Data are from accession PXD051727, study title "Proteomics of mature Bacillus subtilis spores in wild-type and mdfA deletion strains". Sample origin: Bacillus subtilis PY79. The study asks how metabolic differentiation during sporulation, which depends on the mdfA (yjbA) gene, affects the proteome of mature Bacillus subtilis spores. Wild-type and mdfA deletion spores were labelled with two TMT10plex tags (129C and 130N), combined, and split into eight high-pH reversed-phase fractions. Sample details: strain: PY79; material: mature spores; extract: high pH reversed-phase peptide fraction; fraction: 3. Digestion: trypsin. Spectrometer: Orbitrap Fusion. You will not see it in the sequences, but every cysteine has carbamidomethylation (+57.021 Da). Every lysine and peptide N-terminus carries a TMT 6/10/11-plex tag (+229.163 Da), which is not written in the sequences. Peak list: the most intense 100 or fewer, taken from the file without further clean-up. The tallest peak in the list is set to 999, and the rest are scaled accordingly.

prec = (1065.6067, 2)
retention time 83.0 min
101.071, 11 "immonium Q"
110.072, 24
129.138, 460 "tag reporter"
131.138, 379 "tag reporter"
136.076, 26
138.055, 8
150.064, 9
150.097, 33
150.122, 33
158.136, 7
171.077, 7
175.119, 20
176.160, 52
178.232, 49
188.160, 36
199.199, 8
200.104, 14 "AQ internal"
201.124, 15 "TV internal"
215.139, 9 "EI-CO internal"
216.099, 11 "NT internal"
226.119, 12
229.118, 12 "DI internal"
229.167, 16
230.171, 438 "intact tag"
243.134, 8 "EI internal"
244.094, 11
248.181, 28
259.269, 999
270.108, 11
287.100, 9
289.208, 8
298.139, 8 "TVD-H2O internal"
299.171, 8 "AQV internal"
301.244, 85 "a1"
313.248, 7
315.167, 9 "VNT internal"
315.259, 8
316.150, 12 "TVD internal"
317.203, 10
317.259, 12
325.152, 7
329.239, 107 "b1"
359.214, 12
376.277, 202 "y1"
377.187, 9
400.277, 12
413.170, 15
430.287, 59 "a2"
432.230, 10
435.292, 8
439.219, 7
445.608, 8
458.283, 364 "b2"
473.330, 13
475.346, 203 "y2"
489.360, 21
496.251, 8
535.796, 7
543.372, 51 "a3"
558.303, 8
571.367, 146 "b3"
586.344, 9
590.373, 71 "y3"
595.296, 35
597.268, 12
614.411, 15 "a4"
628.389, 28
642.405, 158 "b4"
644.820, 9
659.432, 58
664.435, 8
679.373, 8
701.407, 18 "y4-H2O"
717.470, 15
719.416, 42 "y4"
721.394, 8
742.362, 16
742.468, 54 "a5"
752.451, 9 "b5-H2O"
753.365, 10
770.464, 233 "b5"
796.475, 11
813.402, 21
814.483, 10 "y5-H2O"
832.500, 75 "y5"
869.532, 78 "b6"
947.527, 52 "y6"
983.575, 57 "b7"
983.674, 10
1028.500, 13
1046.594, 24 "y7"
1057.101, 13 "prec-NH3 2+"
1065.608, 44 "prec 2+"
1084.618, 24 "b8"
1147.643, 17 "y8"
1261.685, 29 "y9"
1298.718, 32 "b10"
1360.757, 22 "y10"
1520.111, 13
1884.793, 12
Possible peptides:
#1 VEIAQVNTVDIEDVK - almost certain, 99%
Modified residues: only the fixed ones
Formula: C88[13C]8H162N20[15N]2O31
Calculated monoisotopic mass: 2129.1985 Da
Precursor error: +0.1 ppm
Share of listed intensity explained: 66%
Cleavages seen: 14 of 14
Protein match: Manganese-dependent inorganic pyrophosphatase (ppaC, P37487)
Position in protein: 214-228
Residues the ladder does not order: none